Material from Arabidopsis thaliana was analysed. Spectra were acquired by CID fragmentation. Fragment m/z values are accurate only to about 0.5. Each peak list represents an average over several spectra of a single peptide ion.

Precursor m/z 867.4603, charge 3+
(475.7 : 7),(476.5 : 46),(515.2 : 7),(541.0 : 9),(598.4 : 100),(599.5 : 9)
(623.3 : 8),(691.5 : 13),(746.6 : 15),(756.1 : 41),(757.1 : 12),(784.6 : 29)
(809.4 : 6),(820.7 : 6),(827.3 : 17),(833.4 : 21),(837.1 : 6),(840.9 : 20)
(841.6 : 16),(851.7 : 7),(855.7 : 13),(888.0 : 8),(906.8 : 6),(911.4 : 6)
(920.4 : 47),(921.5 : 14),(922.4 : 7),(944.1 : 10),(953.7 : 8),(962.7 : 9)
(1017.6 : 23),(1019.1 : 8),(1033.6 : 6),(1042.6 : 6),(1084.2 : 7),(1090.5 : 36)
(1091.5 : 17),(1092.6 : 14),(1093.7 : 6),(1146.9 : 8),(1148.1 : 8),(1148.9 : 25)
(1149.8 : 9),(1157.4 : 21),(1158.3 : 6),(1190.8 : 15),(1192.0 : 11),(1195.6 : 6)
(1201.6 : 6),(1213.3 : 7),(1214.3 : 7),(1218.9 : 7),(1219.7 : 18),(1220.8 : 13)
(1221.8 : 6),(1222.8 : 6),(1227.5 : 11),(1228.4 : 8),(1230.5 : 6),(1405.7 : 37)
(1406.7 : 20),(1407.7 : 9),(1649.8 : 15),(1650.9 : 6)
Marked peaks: 746.6 -> y6, 833.4 -> y7 +S, 920.4 -> y8 +S, 1033.6 -> y9 +I, 1090.5 -> y10 +G, 1219.7 -> y11 +E, 1405.7 -> y12 +W, 1649.8 -> y14 +ED, 476.5 -> b3++ +(itraq8)-K(itraq8)VD, 541.0 -> b4++ +E, 1195.6 -> b5 +D, 598.4 -> b5++, 691.5 -> b6++ +W, 756.1 -> b7++ +E, 784.6 -> b8++ +G, 840.9 -> b9++ +I, 1157.4 -> b15++, 1201.6 -> y11-H2O, 962.7 -> b12-H2O++, 1019.1 -> b13-H2O++, 1148.1 -> b15-H2O++, 921.5 -> y8 isotope, 1091.5 -> y10 isotope, 1220.8 -> y11 isotope, 1406.7 -> y12 isotope, 1650.9 -> y14 isotope
Ranking: {"(itraq8)-K(itraq8)VDEDWEGISSSLEEIR": "99%"}
Molecular formula: C99[13C]14H182N28[15N]2O39
Bonds covered: 10 of 16
From protein: Presequence protease 1, chloroplastic/mitochondrial (PREP1, Q9LJL3)
Position in protein: 818-834
Stretches of unproven order: K1-D3, S12-E15, I16-R17